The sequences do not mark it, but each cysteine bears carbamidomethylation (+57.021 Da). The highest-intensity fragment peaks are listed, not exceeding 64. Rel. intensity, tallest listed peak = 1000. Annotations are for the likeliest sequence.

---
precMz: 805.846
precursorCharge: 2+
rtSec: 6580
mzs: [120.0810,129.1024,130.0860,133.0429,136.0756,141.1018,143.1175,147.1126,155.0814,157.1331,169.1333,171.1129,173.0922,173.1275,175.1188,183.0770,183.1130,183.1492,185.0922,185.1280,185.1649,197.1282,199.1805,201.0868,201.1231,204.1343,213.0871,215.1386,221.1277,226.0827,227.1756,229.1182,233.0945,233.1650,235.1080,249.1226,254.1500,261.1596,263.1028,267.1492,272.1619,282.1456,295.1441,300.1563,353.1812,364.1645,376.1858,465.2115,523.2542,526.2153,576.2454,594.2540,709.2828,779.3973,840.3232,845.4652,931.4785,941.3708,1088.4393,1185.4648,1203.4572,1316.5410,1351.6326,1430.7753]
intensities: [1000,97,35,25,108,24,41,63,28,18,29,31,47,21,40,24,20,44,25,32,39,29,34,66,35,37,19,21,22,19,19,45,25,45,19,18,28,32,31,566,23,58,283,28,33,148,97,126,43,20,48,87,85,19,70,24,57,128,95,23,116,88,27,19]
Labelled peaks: 120.08 (imm(F)), 129.10 (y1-H2O), 130.09 (y1-NH3), 133.04 (imm(C(cam))), 147.11 (y1), 201.12 (internal LD-CO), 204.13 (y2), 221.13 (internal FT-CO), 229.12 (internal LD), 233.09 (internal TM), 233.17 (internal FL-CO), 235.11 (internal DF-CO), 249.12 (internal FT), 261.16 (internal FL), 263.10 (internal DF), 267.15 (a2), 295.14 (b2), 364.16 (y3), 376.19 (internal FLD), 465.21 (y4), 523.25 (b4), 576.25 (y5-H2O), 594.25 (y5), 709.28 (y6), 840.32 (y7), 941.37 (y8), 1088.44 (y9), 1185.46 (y10-H2O), 1203.46 (y10), 1316.54 (y11)
Rank 1: FFLDFTMDETCGK (prob. 0.99)
Modifications: only the fixed ones
Explained intensity: 76%
Cleavages seen: 11 of 12
Observed mass: 1609.677 Da
Order taken from the database: none

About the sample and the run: Recorded for this sample: organism: Clostridium kluyveri-dominated enrichment culture; material: cell pellet; medium: mineral medium. Peptides were produced with trypsin as the protease. The measurements used Q Exactive as the mass spectrometer and HCD for fragmentation.